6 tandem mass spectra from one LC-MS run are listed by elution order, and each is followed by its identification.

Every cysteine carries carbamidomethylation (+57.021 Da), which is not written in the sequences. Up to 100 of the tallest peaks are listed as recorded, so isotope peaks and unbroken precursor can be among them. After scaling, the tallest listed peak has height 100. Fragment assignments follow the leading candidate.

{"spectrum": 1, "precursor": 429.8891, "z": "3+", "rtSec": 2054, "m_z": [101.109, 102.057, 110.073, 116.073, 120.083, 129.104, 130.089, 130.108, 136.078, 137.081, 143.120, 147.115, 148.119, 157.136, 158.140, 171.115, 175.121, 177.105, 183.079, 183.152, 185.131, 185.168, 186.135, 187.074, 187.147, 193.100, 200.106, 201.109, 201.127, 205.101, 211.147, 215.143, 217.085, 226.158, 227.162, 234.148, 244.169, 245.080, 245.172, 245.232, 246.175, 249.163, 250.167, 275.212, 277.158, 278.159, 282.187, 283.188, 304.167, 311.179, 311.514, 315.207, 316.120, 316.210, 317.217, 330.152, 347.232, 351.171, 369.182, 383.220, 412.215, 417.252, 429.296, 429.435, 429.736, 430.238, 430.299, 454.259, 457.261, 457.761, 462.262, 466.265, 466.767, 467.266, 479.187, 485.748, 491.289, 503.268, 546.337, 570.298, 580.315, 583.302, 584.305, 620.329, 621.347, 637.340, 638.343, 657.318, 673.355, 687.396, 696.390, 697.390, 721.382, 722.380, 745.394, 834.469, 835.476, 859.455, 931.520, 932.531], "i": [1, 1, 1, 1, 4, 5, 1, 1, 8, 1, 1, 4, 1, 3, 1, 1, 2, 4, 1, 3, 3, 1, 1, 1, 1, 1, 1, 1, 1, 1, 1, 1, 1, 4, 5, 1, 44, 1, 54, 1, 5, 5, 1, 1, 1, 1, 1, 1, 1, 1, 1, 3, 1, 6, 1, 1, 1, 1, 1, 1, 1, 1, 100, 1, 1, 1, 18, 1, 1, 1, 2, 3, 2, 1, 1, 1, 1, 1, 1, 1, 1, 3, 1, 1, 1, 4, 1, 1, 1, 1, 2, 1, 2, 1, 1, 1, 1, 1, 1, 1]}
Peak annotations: 102.06 imm. E | 110.07 imm. H | 136.08 imm. Y | 137.08 imm. Y M+1 | 157.14 a2 | 158.14 a2 M+1 | 175.12 y1 | 185.13 b2 | 383.22 y3 | 454.26 y4 | 485.75 y8-H2O++ | 583.30 y5 | 584.31 y5 M+1 | 696.39 y6 | 697.39 y6 M+1 | 859.46 y7
Candidate: IADEYIEAHAR
Certainty: 0.90

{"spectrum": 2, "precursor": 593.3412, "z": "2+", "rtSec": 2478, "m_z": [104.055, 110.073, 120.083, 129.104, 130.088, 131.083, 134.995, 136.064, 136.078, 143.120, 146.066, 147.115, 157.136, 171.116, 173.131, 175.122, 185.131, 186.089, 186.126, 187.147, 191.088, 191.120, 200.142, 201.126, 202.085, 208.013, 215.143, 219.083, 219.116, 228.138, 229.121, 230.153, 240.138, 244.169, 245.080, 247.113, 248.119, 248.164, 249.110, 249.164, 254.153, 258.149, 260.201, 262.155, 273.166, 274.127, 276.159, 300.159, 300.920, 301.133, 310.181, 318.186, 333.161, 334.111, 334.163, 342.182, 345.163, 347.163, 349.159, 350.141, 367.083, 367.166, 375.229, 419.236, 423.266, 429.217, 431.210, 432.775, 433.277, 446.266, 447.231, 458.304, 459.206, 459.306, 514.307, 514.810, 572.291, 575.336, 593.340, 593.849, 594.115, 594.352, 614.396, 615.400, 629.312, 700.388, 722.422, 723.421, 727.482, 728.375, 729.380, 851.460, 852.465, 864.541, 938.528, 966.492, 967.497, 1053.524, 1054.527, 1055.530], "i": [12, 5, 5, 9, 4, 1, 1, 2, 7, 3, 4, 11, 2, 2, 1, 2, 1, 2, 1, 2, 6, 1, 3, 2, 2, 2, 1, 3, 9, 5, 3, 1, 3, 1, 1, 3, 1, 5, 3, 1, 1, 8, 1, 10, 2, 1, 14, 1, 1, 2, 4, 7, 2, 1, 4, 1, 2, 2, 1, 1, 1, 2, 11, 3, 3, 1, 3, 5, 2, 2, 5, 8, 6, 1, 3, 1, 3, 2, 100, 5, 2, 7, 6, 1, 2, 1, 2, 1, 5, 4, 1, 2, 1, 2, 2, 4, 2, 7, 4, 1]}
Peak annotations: 110.07 imm. H | 129.10 y1-H2O | 130.09 y1-NH3 | 131.08 a2 | 136.08 imm. Y | 147.12 y1 | 230.15 y2-H2O | 248.16 y2 | 254.15 GVP internal | 431.21 a4 | 432.78 y8++ | 433.28 y8++ M+1 | 458.30 y4 | 459.21 b4 | 459.31 y4 M+1 | 514.31 y9++ | 514.81 y9++ M+1 | 572.29 b5 | 593.34 precursor++ | 614.40 y6 | 615.40 y6 M+1 | 629.31 b6 | 727.48 y7 | 864.54 y8 | 938.53 b9
Candidate: SAYHIGVPLTK
Certainty: 0.99

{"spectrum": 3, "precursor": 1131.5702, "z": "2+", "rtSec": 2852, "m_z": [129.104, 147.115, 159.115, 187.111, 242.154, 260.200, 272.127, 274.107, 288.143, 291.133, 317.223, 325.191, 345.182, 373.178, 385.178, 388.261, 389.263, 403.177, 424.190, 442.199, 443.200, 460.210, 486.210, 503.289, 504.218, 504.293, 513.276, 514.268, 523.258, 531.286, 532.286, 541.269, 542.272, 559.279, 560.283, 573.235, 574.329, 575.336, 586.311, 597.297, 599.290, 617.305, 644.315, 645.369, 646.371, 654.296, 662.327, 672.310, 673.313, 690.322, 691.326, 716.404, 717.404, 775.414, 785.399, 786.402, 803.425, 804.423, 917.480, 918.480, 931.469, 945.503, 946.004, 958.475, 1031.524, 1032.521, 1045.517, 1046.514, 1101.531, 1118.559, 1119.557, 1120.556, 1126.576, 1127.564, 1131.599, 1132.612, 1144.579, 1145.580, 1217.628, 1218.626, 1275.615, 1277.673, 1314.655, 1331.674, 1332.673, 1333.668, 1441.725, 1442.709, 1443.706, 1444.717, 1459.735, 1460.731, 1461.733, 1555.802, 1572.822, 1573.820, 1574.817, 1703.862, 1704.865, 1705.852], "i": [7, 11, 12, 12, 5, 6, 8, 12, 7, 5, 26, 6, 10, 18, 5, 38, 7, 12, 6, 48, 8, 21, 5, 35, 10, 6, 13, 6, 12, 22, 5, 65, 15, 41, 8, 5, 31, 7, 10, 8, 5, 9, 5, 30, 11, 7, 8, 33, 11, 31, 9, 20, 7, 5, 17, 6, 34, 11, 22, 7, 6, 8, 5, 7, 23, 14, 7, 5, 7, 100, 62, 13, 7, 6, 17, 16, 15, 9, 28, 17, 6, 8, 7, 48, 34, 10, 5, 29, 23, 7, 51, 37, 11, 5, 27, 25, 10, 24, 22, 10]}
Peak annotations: 129.10 y1-H2O | 147.12 y1 | 159.12 a2 | 187.11 b2 | 242.15 IQ internal | 260.20 y2 | 272.13 DGV internal | 274.11 TDG internal | 288.14 GVM internal | 317.22 y3 | 373.18 VTDG internal | 385.18 b4-H2O | 388.26 y4 | 389.26 y4 M+1 | 442.20 b5-H2O | 443.20 b5-H2O M+1 | 460.21 b5 | 503.29 y5 | 504.29 y5 M+1 | 531.29 a6 | 532.29 a6 M+1 | 541.27 b6-H2O | 542.27 b6-H2O M+1 | 559.28 b6 | 560.28 b6 M+1 | 574.33 y6 | 575.34 y6 M+1 | 645.37 y7 | 646.37 y7 M+1 | 662.33 a7 | 672.31 b7-H2O | 673.31 b7-H2O M+1 | 690.32 b7 | 691.33 b7 M+1 | 716.40 y8 | 717.40 y8 M+1 | 785.40 b8-H2O | 786.40 b8-H2O M+1 | 917.48 y10 | 918.48 y10 M+1 | 931.47 b9 | 1031.52 y11 | 1032.52 y11 M+1 | 1045.52 b10 | 1046.51 b10 M+1 | 1101.53 y12-NH3 | 1118.56 y12 | 1119.56 y12 M+1 | 1120.56 y12 M+2 | 1126.58 b11-H2O | 1127.56 b11-NH3 | 1144.58 b11 | 1145.58 b11 M+1 | 1217.63 y13 | 1218.63 y13 M+1 | 1314.66 y14-NH3 | 1331.67 y14 | 1332.67 y14 M+1 | 1333.67 y14 M+2 | 1441.73 y15-H2O | 1442.71 y15-NH3 | 1443.71 y15-NH3 M+1 | 1444.72 y15-NH3 M+2 | 1459.74 y15 | 1460.73 y15 M+1 | 1461.73 y15 M+2 | 1555.80 y16-NH3 | 1572.82 y16 | 1573.82 y16 M+1 | 1574.82 y16 M+2 | 1703.86 y17 | 1704.87 y17 M+1
Candidate: SVTDGVMIQNVSNNSAAADAGLK
Certainty: 0.99
Protein: Serine protease (CNY62_05420, A0A1D2LMJ5)
Taxon: Brochothrix thermosphacta

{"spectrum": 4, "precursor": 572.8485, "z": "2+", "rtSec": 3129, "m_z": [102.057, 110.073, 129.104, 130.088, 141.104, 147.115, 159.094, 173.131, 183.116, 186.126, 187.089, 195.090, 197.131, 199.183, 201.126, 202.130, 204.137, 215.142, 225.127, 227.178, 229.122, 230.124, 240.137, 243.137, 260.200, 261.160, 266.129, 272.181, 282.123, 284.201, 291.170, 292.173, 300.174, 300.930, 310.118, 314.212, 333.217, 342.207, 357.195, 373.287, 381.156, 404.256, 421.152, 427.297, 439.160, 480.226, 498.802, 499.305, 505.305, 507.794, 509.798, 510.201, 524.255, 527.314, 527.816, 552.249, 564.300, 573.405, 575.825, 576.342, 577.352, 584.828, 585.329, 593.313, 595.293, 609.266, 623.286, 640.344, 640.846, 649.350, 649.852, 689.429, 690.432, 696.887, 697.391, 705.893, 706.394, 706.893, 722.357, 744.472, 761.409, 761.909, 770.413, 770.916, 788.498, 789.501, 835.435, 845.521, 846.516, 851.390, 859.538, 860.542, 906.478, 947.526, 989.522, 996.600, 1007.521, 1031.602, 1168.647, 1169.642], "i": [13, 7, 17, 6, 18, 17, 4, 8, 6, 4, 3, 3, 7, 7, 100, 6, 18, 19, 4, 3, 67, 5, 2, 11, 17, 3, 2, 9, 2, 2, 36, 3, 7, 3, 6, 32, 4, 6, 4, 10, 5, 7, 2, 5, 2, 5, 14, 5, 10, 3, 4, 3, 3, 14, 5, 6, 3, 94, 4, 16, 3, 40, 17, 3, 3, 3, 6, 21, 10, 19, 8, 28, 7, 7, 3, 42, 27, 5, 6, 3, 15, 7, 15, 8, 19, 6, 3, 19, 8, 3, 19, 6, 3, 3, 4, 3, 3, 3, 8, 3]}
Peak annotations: 129.10 y1-H2O | 130.09 y1-NH3 | 147.12 y1 | 159.09 imm. W | 272.18 a2 | 300.17 b2 | 333.22 y3 | 357.20 b3 | 507.79 y10-NH3++ | 689.43 y7 | 690.43 y7 M+1 | 788.50 y8 | 789.50 y8 M+1 | 845.52 y9 | 1031.60 y10
Candidate: IWGVGTVVSVK
Certainty: 0.90
Protein: ATP-dependent DNA helicase (pcrA, A0A2X0S2N2)
Taxon: Brochothrix thermosphacta

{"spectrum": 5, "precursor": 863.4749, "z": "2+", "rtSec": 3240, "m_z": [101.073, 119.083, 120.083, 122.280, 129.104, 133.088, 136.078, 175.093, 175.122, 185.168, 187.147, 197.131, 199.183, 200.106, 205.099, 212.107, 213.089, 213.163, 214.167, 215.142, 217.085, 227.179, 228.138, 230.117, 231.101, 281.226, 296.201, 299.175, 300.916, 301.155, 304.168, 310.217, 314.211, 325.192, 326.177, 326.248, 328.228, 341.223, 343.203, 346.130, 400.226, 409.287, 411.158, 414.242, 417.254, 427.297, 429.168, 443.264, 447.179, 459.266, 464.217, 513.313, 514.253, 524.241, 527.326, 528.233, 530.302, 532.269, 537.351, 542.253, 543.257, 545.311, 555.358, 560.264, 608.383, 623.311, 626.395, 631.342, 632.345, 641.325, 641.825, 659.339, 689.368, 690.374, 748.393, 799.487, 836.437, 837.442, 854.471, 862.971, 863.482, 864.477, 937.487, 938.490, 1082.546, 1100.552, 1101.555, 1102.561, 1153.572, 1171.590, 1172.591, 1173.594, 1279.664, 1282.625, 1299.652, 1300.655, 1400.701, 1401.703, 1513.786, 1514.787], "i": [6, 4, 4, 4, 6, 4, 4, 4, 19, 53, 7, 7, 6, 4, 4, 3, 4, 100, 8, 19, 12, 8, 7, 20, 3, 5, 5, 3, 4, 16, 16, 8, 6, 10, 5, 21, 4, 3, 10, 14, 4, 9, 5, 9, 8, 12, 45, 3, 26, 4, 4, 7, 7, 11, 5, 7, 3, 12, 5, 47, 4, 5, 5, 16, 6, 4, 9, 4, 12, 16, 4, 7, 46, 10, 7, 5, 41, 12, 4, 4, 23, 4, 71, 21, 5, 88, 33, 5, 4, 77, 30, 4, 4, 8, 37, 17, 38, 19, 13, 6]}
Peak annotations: 101.07 imm. Q | 120.08 imm. F | 136.08 imm. Y | 175.12 y1 | 185.17 a2 | 187.15 LT-CO internal | 197.13 LT-H2O internal | 199.18 LL-CO internal | 200.11 QA internal | 205.10 FG internal | 212.11 TQ-H2O internal | 213.16 b2 | 214.17 b2 M+1 | 215.14 LT internal | 227.18 LL internal | 230.12 TQ internal | 301.16 TQA internal | 304.17 y2 | 310.22 LLT-H2O internal | 325.19 LTQ-H2O internal | 326.25 b3 | 328.23 LLT internal | 343.20 LTQ internal | 400.23 y3-NH3 | 409.29 b4-H2O | 414.24 LTQA internal | 417.25 y3 | 427.30 b4 | 464.22 TQAY internal | 537.35 b5-H2O | 545.31 y4 | 555.36 b5 | 608.38 b6-H2O | 626.40 b6 | 632.35 y5 | 641.33 y11-H2O++ | 641.83 y11-H2O++ M+1 | 689.37 y6 | 690.37 y6 M+1 | 748.39 y13-H2O++ | 836.44 y7 | 837.44 y7 M+1 | 854.47 precursor-H2O++ | 937.49 y8 | 938.49 y8 M+1 | 1082.55 y9-H2O | 1100.55 y9 | 1101.56 y9 M+1 | 1102.56 y9 M+2 | 1153.57 y10-H2O | 1171.59 y10 | 1172.59 y10 M+1 | 1173.59 y10 M+2 | 1282.63 y11-NH3 | 1299.65 y11 | 1300.66 y11 M+1 | 1400.70 y12 | 1401.70 y12 M+1 | 1513.79 y13 | 1514.79 y13 M+1
Candidate: VLLTQAYTFGSQIER
Certainty: 0.99

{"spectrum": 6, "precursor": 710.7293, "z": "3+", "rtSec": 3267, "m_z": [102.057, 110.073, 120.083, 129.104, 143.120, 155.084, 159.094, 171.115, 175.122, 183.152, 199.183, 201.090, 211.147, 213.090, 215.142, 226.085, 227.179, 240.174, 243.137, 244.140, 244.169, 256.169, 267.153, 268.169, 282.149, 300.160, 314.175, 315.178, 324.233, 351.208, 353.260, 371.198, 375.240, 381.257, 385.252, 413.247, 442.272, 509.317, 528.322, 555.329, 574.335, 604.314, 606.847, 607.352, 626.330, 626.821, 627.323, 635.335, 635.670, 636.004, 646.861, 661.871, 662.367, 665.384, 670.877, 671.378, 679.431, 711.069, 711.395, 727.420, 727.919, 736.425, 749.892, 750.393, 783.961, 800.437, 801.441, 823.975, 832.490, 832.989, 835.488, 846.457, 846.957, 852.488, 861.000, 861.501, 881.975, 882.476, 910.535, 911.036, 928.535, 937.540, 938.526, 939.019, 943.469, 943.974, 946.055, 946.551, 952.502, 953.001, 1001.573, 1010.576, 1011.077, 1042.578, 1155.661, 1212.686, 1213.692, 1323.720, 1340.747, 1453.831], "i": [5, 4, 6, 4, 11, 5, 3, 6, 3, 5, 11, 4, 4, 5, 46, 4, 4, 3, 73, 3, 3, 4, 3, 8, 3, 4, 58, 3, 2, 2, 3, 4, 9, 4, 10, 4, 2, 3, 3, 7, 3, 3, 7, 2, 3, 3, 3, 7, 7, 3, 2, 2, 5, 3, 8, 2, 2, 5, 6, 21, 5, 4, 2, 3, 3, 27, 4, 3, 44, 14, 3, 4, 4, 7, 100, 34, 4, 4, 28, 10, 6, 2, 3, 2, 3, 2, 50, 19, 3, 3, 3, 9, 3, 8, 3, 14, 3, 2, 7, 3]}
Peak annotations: 102.06 imm. E | 110.07 imm. H | 129.10 y1-H2O | 159.09 imm. W | 199.18 a2 | 227.18 b2 | 244.17 y2 | 324.23 b3 | 528.32 y5 | 635.34 y18+++ | 635.67 y18+++ M+1 | 636.00 y18+++ M+2 | 646.86 y13++ | 665.38 y6 | 736.43 y7 | 835.49 y8 | 846.46 y16++ | 846.96 y16++ M+1 | 952.50 y18++ | 953.00 y18++ M+1
Candidate: LLPDWNVESAGIVAHGINPK
Certainty: 0.90
Protein: Arsenate reductase (arsC, A0A1D2LTF0)
Taxon: Brochothrix thermosphacta

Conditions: Sample conditions: material: bacterial cells; medium: meat simulation medium; time: exponential growth phase. For digestion, trypsin was used. Mass spectrometer Q Exactive HF-X, fragmentation HCD.